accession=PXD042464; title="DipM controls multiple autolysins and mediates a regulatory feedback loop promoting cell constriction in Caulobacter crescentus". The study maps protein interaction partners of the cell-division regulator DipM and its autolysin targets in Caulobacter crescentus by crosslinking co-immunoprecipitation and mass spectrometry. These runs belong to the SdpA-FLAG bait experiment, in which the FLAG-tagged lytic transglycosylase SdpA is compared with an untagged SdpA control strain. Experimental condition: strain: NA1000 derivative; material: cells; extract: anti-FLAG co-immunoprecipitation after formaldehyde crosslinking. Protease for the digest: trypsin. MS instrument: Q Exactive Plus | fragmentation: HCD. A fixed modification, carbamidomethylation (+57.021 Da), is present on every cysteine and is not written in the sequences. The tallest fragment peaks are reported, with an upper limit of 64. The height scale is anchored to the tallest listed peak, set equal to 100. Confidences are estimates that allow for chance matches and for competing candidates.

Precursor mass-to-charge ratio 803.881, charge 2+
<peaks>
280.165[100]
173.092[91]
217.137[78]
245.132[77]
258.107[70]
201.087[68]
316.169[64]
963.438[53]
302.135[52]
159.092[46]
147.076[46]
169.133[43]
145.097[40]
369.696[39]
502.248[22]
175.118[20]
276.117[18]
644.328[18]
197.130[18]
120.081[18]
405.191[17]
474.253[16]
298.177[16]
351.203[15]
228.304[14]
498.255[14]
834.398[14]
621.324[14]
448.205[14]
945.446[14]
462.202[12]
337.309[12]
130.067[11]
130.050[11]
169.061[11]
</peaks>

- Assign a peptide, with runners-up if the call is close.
  MIAWFGGAEPVTAEGA
Estimated probability: 0.99
Other contenders: -

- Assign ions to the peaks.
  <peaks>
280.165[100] [int PVT-H2O]
173.092[91] [int TA]
217.137[78] [a2]
245.132[77] [b2]
258.107[70] [y3-H2O]
201.087[68] [int AE]
316.169[64] [b3]
963.438[53] [b9]
302.135[52] [int TAE]
159.092[46] [imm. W]
147.076[46] [y2]
169.133[43] [int PV-CO]
145.097[40] [int TA-CO]
369.696[39] [none]
502.248[22] [b4]
175.118[20] [none]
276.117[18] [y3]
644.328[18] [y7]
197.130[18] [int PV]
120.081[18] [imm. F]
405.191[17] [int AWF]
474.253[16] [a4]
298.177[16] [int PVT]
351.203[15] [none]
228.304[14] [none]
498.255[14] [int PVTAE]
834.398[14] [b8]
621.324[14] [none]
448.205[14] [y5]
945.446[14] [none]
462.202[12] [none]
337.309[12] [none]
130.067[11] [none]
130.050[11] [none]
169.061[11] [none]
</peaks>

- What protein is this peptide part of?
  Soluble lytic murein transglycosylase SdpA (sdpA, A0A0H3C7P1), residues 141 to 156.

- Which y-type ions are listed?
  y2, y3, y5 and y7.